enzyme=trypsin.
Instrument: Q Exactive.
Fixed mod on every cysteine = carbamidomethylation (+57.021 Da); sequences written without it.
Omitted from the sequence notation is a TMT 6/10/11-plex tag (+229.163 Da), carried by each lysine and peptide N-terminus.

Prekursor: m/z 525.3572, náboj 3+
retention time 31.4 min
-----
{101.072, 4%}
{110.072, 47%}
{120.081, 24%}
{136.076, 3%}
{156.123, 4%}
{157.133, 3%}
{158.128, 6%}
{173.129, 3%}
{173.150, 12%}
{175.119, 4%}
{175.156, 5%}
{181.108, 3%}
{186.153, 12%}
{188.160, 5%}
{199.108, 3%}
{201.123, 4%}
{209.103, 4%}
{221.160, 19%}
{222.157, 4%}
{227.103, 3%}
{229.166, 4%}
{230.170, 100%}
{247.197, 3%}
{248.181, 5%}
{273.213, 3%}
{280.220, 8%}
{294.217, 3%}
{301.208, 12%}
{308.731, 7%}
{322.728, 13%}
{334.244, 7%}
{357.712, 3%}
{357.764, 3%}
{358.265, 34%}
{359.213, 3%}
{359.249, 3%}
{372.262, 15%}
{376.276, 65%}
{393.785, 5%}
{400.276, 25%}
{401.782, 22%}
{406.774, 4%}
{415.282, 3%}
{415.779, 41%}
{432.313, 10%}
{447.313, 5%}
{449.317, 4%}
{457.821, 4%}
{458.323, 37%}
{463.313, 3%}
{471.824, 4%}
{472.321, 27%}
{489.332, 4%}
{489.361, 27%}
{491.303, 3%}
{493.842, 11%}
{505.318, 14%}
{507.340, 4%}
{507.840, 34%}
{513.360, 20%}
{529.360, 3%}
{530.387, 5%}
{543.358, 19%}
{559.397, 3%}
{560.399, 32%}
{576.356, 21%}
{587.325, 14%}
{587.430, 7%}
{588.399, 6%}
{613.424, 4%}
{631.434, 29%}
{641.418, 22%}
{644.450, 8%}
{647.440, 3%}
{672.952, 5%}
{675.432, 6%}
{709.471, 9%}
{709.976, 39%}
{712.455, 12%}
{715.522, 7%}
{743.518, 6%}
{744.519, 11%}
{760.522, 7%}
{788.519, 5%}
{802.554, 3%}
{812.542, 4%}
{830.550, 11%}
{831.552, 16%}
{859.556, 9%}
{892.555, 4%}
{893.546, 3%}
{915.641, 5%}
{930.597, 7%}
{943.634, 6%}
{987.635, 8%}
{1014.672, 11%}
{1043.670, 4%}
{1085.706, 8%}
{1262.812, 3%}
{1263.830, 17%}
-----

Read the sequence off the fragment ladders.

Precursor m/z 525.3572, charge 3+, neutral mass 1573.050 Da.

Start at 19.018 (water plus a proton) and follow the y series from the C-terminus:
y1 376.276: +357.258 = K(+229.16)
y2 489.361: +113.085 = L/I
y3 560.399: +71.038 = A
y4 631.434: +71.035 = A
y5 744.519: +113.085 = L/I
y6 831.552: +87.033 = S
y? 987.635: +156.083 = a gap that could be R, or G + V
Spacing between the final y ion and MH+: 586.42 = K(+229.16) with the terminal +229.16

b ladder, starting at 1.007 for a proton, read from the N-terminus:
b1 587.430: +586.423 = K(+229.16) with the terminal +229.16
b2 644.450: +57.020 = G
b3 743.518: +99.068 = V
b4 830.550: +87.032 = S
b5 943.634: +113.084 = L/I
b6 1014.672: +71.038 = A
b7 1085.706: +71.034 = A
MH+ less water exceeds the last b ion by 470.34, corresponding to a gap that could be K(+229.16) + L/I

Peptide match KGVSLAALK; calc. mass 1573.054 Da. The mass differences alone cannot distinguish L from I.

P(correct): 99%
Peak assignments: 376.276: y1, 489.361: y2, 560.399: y3, 631.434: y4, 744.519: y5, 831.552: y6, 987.635: y8, 587.430: b1, 294.217: b1++, 644.450: b2, 322.728: b2++, 743.518: b3, 372.262: b3++, 830.550: b4, 415.779: b4++, 943.634: b5, 472.321: b5++, 1014.672: b6, 507.840: b6++, 1085.706: b7, 543.358: b7++, 358.265: y1-H2O, 359.249: y1-NH3, 613.424: y4-H2O, 812.542: b4-H2O, 406.774: b4-H2O++, 463.313: b5-H2O++, 715.522: a3, 802.554: a4, 915.641: a5, 230.170: intact tag